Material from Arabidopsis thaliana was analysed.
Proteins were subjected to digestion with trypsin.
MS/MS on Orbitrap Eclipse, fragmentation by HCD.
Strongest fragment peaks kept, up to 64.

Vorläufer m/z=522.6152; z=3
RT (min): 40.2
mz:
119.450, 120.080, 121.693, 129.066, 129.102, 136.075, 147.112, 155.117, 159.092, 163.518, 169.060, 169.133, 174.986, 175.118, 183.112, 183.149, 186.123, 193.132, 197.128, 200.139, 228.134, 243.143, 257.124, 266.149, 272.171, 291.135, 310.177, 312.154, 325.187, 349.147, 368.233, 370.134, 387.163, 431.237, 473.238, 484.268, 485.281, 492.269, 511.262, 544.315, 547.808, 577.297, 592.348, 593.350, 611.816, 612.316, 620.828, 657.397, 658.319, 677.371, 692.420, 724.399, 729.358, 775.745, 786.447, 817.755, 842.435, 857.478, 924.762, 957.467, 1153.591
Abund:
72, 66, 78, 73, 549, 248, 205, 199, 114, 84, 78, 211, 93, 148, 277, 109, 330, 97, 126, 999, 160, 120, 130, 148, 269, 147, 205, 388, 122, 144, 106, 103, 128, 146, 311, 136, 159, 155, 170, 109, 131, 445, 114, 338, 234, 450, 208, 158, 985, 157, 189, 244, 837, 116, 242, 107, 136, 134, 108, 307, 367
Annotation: 129.066: internal AG | 129.102: y1-H2O | 136.075: immonium Y | 147.112: y1 | 169.133: internal PV-CO | 186.123: internal GK | 197.128: internal PV | 200.139: a2 | 228.134: b2 | 257.124: internal AGQ | 310.177: y2 | 312.154: internal PVD | 473.238: y3 | 577.297: y10^2 | 592.348: b6-NH3 | 658.319: y5 | 724.399: b7 | 729.358: y6 | 842.435: y7 | 957.467: y8 | 1153.591: y10
Peptide: NLGKPVDLAGQYYK
ID confidence: almost certain
Mods: none
Chemical formula: C72H112N18O21
Theoretical neutral mass: 1564.8249 Da
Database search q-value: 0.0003
Neutral mass: 1564.824 Da